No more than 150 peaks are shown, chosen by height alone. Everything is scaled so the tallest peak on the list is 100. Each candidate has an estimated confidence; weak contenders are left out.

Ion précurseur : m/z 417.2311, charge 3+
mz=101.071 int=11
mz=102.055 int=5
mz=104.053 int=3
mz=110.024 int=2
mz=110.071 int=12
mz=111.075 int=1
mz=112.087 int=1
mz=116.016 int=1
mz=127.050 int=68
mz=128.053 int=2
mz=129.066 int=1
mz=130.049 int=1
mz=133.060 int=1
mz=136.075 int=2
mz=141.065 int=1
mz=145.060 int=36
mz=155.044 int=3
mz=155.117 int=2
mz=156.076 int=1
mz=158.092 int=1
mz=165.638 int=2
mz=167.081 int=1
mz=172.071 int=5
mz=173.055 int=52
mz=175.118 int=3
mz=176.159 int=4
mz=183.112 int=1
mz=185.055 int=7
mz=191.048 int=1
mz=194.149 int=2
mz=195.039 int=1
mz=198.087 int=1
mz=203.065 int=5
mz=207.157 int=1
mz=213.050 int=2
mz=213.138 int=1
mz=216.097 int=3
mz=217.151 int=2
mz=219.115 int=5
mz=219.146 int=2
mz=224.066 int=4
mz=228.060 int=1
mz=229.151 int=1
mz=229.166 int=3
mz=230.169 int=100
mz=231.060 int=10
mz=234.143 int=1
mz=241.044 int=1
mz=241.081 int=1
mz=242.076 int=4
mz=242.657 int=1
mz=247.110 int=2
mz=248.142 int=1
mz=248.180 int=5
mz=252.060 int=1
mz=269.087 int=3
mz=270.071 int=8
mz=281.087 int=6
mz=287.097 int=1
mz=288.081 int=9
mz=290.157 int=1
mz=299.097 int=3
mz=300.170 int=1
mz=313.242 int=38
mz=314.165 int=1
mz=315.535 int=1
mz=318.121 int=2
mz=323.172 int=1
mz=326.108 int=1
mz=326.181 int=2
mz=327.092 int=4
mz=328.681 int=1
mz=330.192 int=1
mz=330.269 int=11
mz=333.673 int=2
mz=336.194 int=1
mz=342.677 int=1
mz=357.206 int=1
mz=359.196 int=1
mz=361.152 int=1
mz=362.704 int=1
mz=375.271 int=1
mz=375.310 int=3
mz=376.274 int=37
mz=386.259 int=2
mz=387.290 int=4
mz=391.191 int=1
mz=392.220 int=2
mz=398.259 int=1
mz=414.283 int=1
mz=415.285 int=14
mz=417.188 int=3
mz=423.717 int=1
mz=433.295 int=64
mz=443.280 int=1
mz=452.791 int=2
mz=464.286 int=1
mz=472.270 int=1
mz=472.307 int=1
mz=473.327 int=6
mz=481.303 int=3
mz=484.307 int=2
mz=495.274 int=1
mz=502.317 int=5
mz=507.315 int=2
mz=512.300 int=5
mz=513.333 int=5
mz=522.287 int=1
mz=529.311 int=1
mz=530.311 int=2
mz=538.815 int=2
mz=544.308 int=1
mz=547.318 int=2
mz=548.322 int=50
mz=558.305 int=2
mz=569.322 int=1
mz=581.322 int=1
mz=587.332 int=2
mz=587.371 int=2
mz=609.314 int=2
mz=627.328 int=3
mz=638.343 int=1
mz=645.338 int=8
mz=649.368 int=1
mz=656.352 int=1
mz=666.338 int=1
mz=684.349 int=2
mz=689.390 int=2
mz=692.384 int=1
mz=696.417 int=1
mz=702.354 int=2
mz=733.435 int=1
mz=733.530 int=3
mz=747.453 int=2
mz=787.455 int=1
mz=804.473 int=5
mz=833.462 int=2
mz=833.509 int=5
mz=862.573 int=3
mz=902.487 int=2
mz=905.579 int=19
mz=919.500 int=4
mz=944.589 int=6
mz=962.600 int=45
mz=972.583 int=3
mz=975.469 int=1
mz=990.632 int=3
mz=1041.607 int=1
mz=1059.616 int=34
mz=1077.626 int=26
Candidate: GDDGK[TMT6plex]DGK[TMT6plex] (very strong, 99%)
Mods: a TMT 6/10/11-plex tag on K5 and a TMT 6/10/11-plex tag on K8
Monoisotopic mass: 1248.6716 Da
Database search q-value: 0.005
Species: Nematostella vectensis
Measured neutral mass: 1248.671 Da
Annotated peaks: 145.060 (a2); 155.044 (b2-H2O); 173.055 (b2); 203.065 (int DD-CO); 217.151 (y2^2+); 230.169 (tag ion); 231.060 (int DD); 270.071 (b3-H2O); 288.081 (b3); 327.092 (b4-H2O); 342.677 (b5-H2O^2+); 376.274 (y1); 415.285 (y2-H2O); 433.295 (y2); 530.311 (y3-H2O); 548.322 (y3); 587.332 (int GK[TMT6plex]DG); 645.338 (int DDGK[TMT6plex]); 684.349 (b5-H2O); 702.354 (b5); 905.579 (y4); 944.589 (y5-H2O); 962.600 (y5); 1059.616 (y6-H2O); 1077.626 (y6)

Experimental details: The sample was obtained from Nematostella vectensis. Recorded for this sample: material: decellularized mesoglea (extracellular matrix). Cleavage enzyme: trypsin. The mass spectrometer was Q Exactive.